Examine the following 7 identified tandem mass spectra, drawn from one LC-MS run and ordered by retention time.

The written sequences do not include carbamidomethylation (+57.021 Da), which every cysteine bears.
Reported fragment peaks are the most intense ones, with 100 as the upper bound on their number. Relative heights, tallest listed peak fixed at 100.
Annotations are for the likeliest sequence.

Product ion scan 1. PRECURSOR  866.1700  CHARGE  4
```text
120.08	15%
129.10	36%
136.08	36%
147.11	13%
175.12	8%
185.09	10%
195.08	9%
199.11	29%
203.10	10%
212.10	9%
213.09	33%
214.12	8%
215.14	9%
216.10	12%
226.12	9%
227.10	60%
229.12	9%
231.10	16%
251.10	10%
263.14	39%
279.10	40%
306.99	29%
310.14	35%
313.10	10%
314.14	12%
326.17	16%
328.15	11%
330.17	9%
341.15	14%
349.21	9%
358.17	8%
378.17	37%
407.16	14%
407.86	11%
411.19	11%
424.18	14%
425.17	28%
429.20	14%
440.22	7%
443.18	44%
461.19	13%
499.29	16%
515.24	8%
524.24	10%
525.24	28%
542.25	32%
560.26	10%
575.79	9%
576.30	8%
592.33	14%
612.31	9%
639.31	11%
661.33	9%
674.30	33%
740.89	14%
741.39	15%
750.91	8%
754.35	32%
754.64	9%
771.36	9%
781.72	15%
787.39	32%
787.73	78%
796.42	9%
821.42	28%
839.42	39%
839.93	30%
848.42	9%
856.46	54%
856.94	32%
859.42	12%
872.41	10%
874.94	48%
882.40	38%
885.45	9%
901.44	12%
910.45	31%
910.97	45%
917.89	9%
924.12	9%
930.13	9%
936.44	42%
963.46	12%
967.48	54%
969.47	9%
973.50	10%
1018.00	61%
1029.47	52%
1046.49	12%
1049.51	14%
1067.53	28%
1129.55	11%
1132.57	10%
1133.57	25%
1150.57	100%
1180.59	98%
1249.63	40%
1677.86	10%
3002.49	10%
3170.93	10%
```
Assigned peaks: 1150.57: y_10; 1180.59: y_22^2+; 787.73: y_22^3+ iso1; 1018.00: y_19^2+; 227.10: int PE; 967.48: y_18^2+; 874.94: y_16^2+; 443.18: b_4-H2O; 936.44: y_8; 1249.63: y_11; 839.42: y_15^2+; 882.40: b_8-H2O; 129.10: y_1-H2O; 310.14: int PET-H2O; 674.30: b_6; 213.09: b_2-H2O; 542.25: b_5-H2O; 787.39: y_22^3+; 910.45: y_17^2+; 199.11: int TP; 821.42: y_7; 1067.53: y_20^2+; 231.10: b_2; 326.17: int PEV; 592.33: y_5; 1049.51: y_9; 341.15: int NPE; 429.20: int PETT; 461.19: b_4; 147.11: y_1; 314.14: b_3-H2O; 216.10: int TN; 328.15: int PET; 1132.57: y_10-H2O; 560.26: b_5; 203.10: a_2; 930.13: y_26^3+; 771.36: b_7; 349.21: y_3; 612.31: int PEVTNA; 575.79: y_10^2+; 229.12: int EV; 212.10: int NP; 330.17: int TEV; 215.14: int TI; 214.12: int VN; 358.17: int LDE; 440.22: int EVNP
Possible identities:
- ETTEVNPETTPEVTNAALDEAVTIDNDKDTTK (99%)
Calculated monoisotopic mass: 3460.6217 Da
Precursor error: +8.4 ppm
Bond coverage: 20 of 31
Protein: Protein MGARP (MGARP, Q8TDB4)
Organism: Homo sapiens
Precursor neutral mass: 3460.651 Da
Residues the ladder does not order: E1-T2, T3-E4, E8-T10, P11-E12, L18-A21, N26-D27, K28-D29

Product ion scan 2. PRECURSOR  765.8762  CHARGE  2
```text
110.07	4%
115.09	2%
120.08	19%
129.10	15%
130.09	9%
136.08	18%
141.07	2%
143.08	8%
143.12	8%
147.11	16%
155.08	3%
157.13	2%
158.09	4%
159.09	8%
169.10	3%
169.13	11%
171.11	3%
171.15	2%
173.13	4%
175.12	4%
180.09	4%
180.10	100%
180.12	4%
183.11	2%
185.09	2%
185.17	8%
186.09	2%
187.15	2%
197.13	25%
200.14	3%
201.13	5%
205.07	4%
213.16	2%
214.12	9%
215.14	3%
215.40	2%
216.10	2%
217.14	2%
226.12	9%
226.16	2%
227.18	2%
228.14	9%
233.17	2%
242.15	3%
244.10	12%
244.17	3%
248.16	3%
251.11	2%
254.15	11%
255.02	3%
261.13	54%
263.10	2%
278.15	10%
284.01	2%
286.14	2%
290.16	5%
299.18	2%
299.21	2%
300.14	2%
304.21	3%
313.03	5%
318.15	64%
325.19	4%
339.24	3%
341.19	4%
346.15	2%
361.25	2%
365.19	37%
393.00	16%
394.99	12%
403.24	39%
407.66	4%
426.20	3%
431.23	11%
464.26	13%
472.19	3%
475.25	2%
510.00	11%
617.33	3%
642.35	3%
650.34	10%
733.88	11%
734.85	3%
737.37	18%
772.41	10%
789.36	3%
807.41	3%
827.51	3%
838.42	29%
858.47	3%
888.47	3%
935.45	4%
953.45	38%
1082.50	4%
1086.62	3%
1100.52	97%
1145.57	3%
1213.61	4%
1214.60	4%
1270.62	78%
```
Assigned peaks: 1100.52: y_9; 1270.62: y_11; 318.15: b_3; 261.13: b_2; 403.24: a_4; 953.45: y_8; 365.19: y_3; 838.42: y_7; 197.13: b_2-CH4SO; 120.08: imm. F; 737.37: y_6; 147.11: y_1; 129.10: y_1-H2O; 464.26: y_4; 254.15: b_3-CH4SO; 431.23: b_4; 733.88: precursor-CH4SO^2+; 278.15: y_2; 650.34: y_5; 130.09: y_1-NH3; 143.12: int GI-CO; 159.09: imm. W; 290.16: a_3; 1213.61: y_10; 935.45: y_8-H2O; 205.07: int M[+15.9949]G; 1082.50: y_9-H2O; 171.11: int GI; 263.10: int FD; 300.14: b_3-H2O
Possible identities:
- LM[+15.9949]GIFDTSWVSMK (99%)
Calculated monoisotopic mass: 1529.7258 Da
Precursor error: +7.8 ppm
Bond coverage: 11 of 12
Protein: Cytoplasmic dynein 2 heavy chain 1 (DYNC2H1, Q8NCM8)
Organism: Homo sapiens
Precursor neutral mass: 1529.738 Da
Residues the ladder does not order: L1-M2

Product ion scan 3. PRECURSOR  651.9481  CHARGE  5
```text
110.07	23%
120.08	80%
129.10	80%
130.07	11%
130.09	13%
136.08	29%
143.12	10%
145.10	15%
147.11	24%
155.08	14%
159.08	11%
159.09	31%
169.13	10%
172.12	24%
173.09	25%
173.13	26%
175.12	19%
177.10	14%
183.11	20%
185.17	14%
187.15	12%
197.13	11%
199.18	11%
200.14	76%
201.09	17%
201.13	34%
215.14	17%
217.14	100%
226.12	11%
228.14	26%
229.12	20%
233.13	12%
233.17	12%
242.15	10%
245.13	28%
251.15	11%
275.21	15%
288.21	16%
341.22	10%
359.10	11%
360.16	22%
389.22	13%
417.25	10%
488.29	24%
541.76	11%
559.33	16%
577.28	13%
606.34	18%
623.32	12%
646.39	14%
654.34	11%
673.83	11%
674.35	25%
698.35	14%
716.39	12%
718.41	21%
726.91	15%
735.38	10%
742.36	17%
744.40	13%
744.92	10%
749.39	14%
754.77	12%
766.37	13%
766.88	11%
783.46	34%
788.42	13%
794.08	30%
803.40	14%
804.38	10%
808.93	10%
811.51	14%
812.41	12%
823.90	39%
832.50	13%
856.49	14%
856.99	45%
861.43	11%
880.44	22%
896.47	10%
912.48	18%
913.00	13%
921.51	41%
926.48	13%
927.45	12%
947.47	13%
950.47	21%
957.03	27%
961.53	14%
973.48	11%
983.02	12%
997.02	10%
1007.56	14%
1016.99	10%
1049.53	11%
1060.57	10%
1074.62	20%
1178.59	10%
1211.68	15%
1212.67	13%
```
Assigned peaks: 217.14: a_2; 120.08: imm. F; 129.10: y_1-H2O; 856.99: y_14^2+; 921.51: y_15^2+; 783.46: y_13^2+; 245.13: b_2; 957.03: y_16^2+; 147.11: y_1; 110.07: imm. H; 360.16: b_3; 718.41: y_12-NH3^2+; 1074.62: y_9; 606.34: y_10^2+; 726.91: y_12^2+; 1211.68: y_10; 275.21: y_2; 646.39: y_5; 1007.56: y_17^2+; 961.53: y_8; 130.09: y_1-NH3; 832.50: y_7; 577.28: b_11-H2O^2+; 389.22: int FLQ; 913.00: y_15-NH3^2+; 541.76: b_10-H2O^2+
Possible identities:
- MIDPVKEEASAATAEFLQLHLESVEELKK (90%)
Calculated monoisotopic mass: 3254.6744 Da
Precursor error: +9.1 ppm
Bond coverage: 15 of 28
Protein: Syntaxin-17 (STX17, P56962)
Organism: Homo sapiens
Precursor neutral mass: 3254.704 Da
Residues the ladder does not order: M1-I2, P4-A12, Q18-L19, S23-V24, E25-L27

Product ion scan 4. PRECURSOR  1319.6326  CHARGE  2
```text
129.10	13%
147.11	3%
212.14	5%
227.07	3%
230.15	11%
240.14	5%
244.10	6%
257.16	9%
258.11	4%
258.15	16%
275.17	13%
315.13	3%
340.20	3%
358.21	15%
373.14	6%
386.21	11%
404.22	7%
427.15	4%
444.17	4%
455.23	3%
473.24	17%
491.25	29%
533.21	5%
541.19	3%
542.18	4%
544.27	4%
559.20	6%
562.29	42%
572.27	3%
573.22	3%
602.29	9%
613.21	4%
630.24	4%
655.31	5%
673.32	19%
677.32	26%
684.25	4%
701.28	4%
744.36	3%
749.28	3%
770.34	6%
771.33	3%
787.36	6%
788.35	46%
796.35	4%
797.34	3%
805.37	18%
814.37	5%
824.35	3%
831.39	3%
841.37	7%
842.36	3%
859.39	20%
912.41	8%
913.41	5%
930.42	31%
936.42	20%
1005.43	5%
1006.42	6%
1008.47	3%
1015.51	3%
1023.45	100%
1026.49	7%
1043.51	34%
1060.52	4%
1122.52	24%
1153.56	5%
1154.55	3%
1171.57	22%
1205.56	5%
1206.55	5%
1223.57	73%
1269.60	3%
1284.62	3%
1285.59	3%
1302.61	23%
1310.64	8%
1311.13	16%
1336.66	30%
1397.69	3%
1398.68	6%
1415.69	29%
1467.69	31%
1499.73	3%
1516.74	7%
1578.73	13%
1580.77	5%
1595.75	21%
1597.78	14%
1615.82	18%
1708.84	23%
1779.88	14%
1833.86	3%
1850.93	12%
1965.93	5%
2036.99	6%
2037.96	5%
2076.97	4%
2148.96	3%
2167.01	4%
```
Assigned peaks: 1023.45: y_9; 1223.57: y_11; 788.35: b_7; 562.29: y_5; 1043.51: b_10; 930.42: b_9; 1467.69: y_13; 1336.66: y_12; 1415.69: b_13; 491.25: y_4; 677.32: y_6; 1122.52: y_10; 1708.84: y_15; 1302.61: b_12; 1171.57: b_11; 1595.75: y_14; 859.39: b_8; 936.42: y_8; 673.32: b_6; 1615.82: b_15; 805.37: y_7; 473.24: b_4; 1311.13: precursor-NH3^2+; 258.15: y_2-NH3; 358.21: b_3; 1779.88: y_16; 275.17: y_2; 1578.73: y_14-NH3; 129.10: y_1-H2O; 1850.93: y_17; 230.15: b_2; 386.21: y_3-H2O; 602.29: b_5; 257.16: y_2-H2O; 912.41: b_9-H2O; 841.37: b_8-H2O; 1026.49: b_10-NH3; 1516.74: b_14; 404.22: y_3; 1006.42: y_9-NH3; 1398.68: b_13-NH3; 2036.99: y_19; 787.36: y_7-H2O; 244.10: int QD; 373.14: int QDE; 770.34: b_7-H2O; 1206.55: y_11-NH3; 212.14: b_2-H2O; 1965.93: y_18; 1153.56: b_11-H2O; 655.31: b_6-H2O; 913.41: b_9-NH3; 1205.56: y_11-H2O; 2076.97: b_19; 544.27: y_5-H2O; 258.11: int EQ; 1397.69: b_13-H2O; 1499.73: b_14-NH3; 1154.55: b_11-NH3; 340.20: b_3-H2O; 1285.59: b_12-NH3; 842.36: b_8-NH3; 831.39: a_8; 147.11: y_1; 455.23: b_4-H2O; 315.13: int QDA
Possible identities:
- TKQDEADAALQMITVSMQDASEQK (99%)
Calculated monoisotopic mass: 2637.2262 Da
Precursor error: +9.3 ppm
Bond coverage: 22 of 23
Protein: Cytoplasmic dynein 2 heavy chain 1 (DYNC2H1, Q8NCM8)
Organism: Homo sapiens
Precursor neutral mass: 2637.251 Da
Residues the ladder does not order: T1-K2

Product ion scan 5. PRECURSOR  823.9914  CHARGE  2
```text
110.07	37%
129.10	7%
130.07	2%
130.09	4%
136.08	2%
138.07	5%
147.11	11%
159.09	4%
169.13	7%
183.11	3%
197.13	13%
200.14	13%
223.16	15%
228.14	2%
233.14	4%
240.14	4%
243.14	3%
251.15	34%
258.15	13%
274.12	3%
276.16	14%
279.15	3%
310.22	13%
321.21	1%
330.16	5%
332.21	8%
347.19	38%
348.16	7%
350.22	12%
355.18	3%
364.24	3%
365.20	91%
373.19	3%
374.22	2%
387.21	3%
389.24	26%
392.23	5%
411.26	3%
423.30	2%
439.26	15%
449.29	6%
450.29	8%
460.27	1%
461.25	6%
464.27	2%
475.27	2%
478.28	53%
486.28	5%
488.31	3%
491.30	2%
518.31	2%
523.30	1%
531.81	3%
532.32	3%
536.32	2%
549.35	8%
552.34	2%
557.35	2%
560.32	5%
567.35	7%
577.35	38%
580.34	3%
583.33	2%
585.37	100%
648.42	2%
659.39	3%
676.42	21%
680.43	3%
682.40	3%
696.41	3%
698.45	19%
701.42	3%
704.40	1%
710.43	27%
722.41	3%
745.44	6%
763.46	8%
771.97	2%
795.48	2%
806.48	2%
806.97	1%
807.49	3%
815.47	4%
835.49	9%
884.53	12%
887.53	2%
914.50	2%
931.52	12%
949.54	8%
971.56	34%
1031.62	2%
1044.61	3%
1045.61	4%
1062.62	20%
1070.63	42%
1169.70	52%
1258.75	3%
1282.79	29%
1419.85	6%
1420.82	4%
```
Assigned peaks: 585.37: y_5; 365.20: b_3; 478.28: b_4; 1169.70: y_10; 1070.63: y_9; 347.19: b_3-H2O; 577.35: b_5; 110.07: imm. H; 971.56: y_8; 251.15: int LH; 1282.79: y_11; 710.43: y_12^2+; 389.24: y_3; 676.42: b_6; 1062.62: b_9; 698.45: y_6; 439.26: int PVLE; 223.16: int LH-CO; 276.16: y_2; 197.13: int PV; 200.14: a_2; 310.22: int LPV; 258.15: y_2-H2O; 931.52: b_8-H2O; 350.22: int HLV; 884.53: y_7; 147.11: y_1; 949.54: b_8; 763.46: b_7; 549.35: a_5; 450.29: a_4; 169.13: int PV-CO; 129.10: y_1-H2O; 745.44: b_7-H2O; 449.29: int HLVV; 461.25: b_4-NH3; 1419.85: y_12; 486.28: int VSWL; 560.32: b_5-NH3; 159.09: imm. W; 130.09: y_1-NH3; 659.39: b_6-NH3; 488.31: y_4; 364.24: int LHL; 532.32: b_9^2+ iso1; 274.12: int SW; 531.81: b_9^2+; 387.21: int SWL; 1258.75: b_11; 580.34: b_10^2+; 1044.61: b_9-H2O; 355.18: int VSW-H2O; 373.19: int VSW; 701.42: y_12-H2O^2+; 243.14: int LE; 648.42: a_6; 228.14: b_2; 475.27: b_8^2+; 423.30: int LPVL; 460.27: b_4-H2O; 523.30: b_9-NH3^2+
Possible identities:
- NLHLVVSWLPVLEK (99%)
Calculated monoisotopic mass: 1645.9556 Da
Precursor error: +7.7 ppm
Bond coverage: 12 of 13
Protein: Cytoplasmic dynein 2 heavy chain 1 (DYNC2H1, Q8NCM8)
Organism: Homo sapiens
Precursor neutral mass: 1645.968 Da
Residues the ladder does not order: N1-L2

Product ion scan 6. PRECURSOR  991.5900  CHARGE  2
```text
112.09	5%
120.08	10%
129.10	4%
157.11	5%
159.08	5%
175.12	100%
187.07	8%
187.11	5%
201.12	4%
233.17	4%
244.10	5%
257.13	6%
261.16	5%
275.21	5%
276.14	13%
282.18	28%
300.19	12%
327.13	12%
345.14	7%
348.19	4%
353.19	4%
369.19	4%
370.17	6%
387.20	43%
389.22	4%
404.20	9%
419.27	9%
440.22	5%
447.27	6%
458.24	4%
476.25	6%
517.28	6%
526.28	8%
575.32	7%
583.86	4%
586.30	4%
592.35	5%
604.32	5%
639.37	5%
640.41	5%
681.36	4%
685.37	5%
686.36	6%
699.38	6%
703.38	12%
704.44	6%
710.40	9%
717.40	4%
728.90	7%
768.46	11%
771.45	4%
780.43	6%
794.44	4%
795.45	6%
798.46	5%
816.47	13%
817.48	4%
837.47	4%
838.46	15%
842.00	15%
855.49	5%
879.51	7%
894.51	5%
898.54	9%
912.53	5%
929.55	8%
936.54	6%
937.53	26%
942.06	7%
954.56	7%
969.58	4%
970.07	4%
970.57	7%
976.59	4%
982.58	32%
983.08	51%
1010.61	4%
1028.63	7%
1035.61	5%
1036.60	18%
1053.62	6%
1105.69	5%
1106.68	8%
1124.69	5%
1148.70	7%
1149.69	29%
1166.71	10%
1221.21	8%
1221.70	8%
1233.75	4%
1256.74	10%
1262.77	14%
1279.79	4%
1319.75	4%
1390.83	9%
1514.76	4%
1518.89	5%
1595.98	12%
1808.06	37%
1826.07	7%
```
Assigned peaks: 175.12: y_1; 983.08: precursor-NH3^2+; 387.20: y_3; 1808.06: b_16; 982.58: precursor-H2O^2+; 1149.69: y_10-NH3; 282.18: b_3-H2O; 937.53: y_8-NH3; 1036.60: y_9-NH3; 838.46: y_7-NH3; 842.00: y_14^2+; 1262.77: y_11-NH3; 276.14: int FQ; 816.47: b_7; 703.38: b_6; 1595.98: b_14; 300.19: b_3; 768.46: y_13^2+; 120.08: imm. F; 1166.71: y_10; 710.40: y_6-NH3; 898.54: y_15^2+; 1390.83: y_12-NH3; 404.20: int FQQ; 419.27: a_4; 526.28: y_4-NH3; 929.55: b_8; 942.06: y_16^2+; 954.56: y_8; 575.32: b_5; 1148.70: y_10-H2O; 1028.63: b_9; 447.27: b_4; 257.13: int QQ; 370.17: y_3-NH3; 936.54: y_8-H2O; 704.44: y_12^2+; 1053.62: y_9; 686.36: b_6-NH3; 517.28: int LFQQ; 476.25: int SLFQ; 798.46: b_7-H2O; 1518.89: y_13-NH3; 187.11: b_2; 640.41: y_11^2+; 1035.61: y_9-H2O; 112.09: imm. R-NH3; 912.53: b_8-NH3; 261.16: int LF; 639.37: y_5-NH3; 685.37: b_6-H2O; 157.11: y_1-H2O; 855.49: y_7; 369.19: y_3-H2O; 233.17: int LF-CO; 583.86: y_10^2+; 1010.61: b_9-H2O; 837.47: y_7-H2O; 1279.79: y_11; 348.19: int SLF; 201.12: int SL; 389.22: int LFQ
Possible identities:
- VSLFQQILVVQALRPDR (99%)
Calculated monoisotopic mass: 1981.1473 Da
Precursor error: +9.2 ppm
Bond coverage: 12 of 16
Protein: Cytoplasmic dynein 2 heavy chain 1 (DYNC2H1, Q8NCM8)
Organism: Homo sapiens
Precursor neutral mass: 1981.165 Da
Residues the ladder does not order: Q11-R14, P15-D16

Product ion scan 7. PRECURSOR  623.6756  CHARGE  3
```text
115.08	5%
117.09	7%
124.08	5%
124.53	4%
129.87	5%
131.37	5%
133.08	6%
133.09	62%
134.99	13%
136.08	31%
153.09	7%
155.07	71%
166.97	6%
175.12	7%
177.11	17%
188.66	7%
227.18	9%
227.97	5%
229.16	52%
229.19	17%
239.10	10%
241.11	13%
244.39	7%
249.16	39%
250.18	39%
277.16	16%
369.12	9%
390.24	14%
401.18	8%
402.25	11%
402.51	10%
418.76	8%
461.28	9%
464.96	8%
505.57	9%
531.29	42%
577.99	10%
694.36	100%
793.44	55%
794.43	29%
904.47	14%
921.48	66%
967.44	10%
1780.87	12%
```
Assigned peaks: 694.36: y_5; 921.48: y_7; 793.44: y_6; 531.29: y_4; 249.16: a_2; 136.08: imm. Y; 277.16: b_2; 904.47: y_7-NH3; 390.24: b_3; 402.25: y_3; 461.28: int YLLA; 175.12: y_1
Possible identities:
- IYLLAGSMVQVYEQVR (90%)
Calculated monoisotopic mass: 1867.9866 Da
Precursor error: +9.8 ppm
Bond coverage: 8 of 15
Protein: Cytoplasmic dynein 2 heavy chain 1 (DYNC2H1, Q8NCM8)
Organism: Homo sapiens
Precursor neutral mass: 1868.005 Da
Residues the ladder does not order: I1-Y2, L4-V9, Q14-V15

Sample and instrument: The sample was sourced from Homo sapiens. Protein digestion was performed with trypsin. Fragmented by HCD.